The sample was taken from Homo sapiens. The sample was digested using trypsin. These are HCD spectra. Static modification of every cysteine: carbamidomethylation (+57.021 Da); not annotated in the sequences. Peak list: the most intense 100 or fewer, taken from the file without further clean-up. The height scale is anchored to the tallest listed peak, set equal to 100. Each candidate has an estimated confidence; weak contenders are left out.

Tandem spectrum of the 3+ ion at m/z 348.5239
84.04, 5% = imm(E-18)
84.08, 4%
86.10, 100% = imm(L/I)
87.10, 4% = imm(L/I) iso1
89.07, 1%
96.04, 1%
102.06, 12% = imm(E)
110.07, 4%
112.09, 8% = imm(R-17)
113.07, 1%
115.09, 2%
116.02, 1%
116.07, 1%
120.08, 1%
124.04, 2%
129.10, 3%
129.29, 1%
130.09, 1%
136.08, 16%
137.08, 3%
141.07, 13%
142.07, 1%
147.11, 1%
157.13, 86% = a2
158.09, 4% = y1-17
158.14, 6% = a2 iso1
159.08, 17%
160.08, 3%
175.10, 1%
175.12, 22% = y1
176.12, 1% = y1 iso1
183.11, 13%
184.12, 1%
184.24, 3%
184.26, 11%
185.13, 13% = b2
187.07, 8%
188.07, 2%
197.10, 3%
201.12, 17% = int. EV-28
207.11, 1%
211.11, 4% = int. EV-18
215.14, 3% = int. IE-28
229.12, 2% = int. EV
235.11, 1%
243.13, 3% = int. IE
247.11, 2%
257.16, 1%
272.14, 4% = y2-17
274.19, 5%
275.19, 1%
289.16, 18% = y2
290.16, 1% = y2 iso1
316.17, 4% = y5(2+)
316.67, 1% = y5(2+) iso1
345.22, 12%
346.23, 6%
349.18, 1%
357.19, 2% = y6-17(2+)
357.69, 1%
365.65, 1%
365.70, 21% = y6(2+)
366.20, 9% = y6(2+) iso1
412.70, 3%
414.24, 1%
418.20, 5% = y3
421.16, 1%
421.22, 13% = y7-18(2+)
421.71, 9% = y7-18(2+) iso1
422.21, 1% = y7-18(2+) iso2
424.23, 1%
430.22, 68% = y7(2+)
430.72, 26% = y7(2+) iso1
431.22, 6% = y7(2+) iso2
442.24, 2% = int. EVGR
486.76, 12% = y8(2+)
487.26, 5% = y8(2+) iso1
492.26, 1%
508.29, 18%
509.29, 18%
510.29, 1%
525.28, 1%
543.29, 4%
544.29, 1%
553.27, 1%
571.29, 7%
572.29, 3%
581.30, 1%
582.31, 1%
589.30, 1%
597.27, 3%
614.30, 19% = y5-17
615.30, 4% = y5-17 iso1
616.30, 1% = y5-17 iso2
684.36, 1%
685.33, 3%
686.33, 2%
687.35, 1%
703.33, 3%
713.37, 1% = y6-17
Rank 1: AIEVGRENR
Confidence: firm, 99%
PTMs: none; Calculated mass: 1042.5520 Da; Precursor error: -2.0 ppm; Source protein: Stress-induced-phosphoprotein 1 (STIP1, P31948); Position in protein: 285-293; Organism: Homo sapiens; Residues the ladder does not order: G5-R6